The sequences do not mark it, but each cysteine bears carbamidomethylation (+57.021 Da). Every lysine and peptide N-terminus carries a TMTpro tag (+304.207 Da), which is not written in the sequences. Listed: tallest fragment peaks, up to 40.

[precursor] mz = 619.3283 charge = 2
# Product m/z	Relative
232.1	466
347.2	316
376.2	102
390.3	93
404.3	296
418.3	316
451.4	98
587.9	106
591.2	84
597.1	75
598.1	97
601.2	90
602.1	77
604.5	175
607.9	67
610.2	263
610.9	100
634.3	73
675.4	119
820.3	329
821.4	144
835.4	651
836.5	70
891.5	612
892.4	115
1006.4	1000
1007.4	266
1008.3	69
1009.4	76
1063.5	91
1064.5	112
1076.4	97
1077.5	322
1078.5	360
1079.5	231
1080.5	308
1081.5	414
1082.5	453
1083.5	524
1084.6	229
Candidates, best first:
* IWATDDGR | 0.75
* IWASEDGR | 0.25
Measured neutral mass: 1236.642 Da
Assignments (best match):
232.1  y2
347.2  y3
390.3  a1
418.3  b1
604.5  b2
610.2  prec-H2O²⁺
634.3  y6
675.4  b3
820.3  y7
821.4  y7 M+1
891.5  b5
892.4  b5 M+1
1006.4  b6
1007.4  b6 M+1
1063.5  b7

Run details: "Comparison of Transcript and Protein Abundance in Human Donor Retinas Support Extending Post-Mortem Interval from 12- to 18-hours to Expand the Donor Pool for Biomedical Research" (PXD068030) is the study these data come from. The sample derives from Homo sapiens. Sample details: material: retina (macular punch inferior to fovea); mixed in multiplex: post-mortem interval 12 h and 18 h, 7 donors; fraction: high pH fraction 22% acetonitrile. Enzyme: trypsin. Mass spectrometer: Orbitrap Eclipse. Fragmentation method: CID. The fragment scans are low resolution (about ±0.5 m/z).